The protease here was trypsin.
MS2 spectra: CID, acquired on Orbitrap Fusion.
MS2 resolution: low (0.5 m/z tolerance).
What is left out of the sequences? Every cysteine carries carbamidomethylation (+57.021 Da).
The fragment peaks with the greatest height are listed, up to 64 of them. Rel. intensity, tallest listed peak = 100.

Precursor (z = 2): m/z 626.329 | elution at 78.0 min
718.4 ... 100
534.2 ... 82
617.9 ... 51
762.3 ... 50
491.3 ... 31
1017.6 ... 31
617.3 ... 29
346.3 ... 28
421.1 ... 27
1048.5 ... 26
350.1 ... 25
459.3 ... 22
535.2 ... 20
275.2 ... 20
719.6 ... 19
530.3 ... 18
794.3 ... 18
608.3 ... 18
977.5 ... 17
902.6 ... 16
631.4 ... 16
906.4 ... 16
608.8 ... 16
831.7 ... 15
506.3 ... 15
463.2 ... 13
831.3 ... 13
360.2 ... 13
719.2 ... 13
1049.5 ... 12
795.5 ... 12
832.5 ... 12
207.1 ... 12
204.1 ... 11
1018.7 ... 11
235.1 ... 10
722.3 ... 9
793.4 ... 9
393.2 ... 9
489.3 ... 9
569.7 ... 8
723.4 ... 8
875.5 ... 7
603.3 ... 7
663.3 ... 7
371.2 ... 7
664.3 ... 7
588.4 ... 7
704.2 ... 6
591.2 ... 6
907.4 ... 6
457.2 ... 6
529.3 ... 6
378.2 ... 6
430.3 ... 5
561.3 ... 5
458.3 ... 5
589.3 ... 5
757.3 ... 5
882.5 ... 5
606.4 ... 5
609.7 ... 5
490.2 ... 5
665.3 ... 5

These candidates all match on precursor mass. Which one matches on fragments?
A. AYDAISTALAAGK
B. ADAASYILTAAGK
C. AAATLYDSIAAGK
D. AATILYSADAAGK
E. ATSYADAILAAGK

AYDAISTALAAGK, option A. Counting the matched b and y ions gives 20 for A, 7 for B, 9 for C, 7 for D and 10 for E.

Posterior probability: 99%
Ions assigned: y2 at 204.1 | y3 at 275.2 | y4 at 346.3 | y5 at 459.3 | y6 at 530.3 | y7 at 631.4 | y8 at 718.4 | y10 at 902.6 | y11 at 1017.6 | b2 at 235.1 | b3 at 350.1 | b4 at 421.1 | b5 at 534.2 | b7 at 722.3 | b8 at 793.4 | b9 at 906.4 | b10 at 977.5 | b11 at 1048.5 | b6-H2O at 603.3 | b7-H2O at 704.2 | a2 at 207.1 | a4 at 393.2 | a5 at 506.3 | prec-H2O²⁺ at 617.3 | b5 isotope at 535.2 | b9 isotope at 907.4 | y11 isotope at 1018.7 | b11 isotope at 1049.5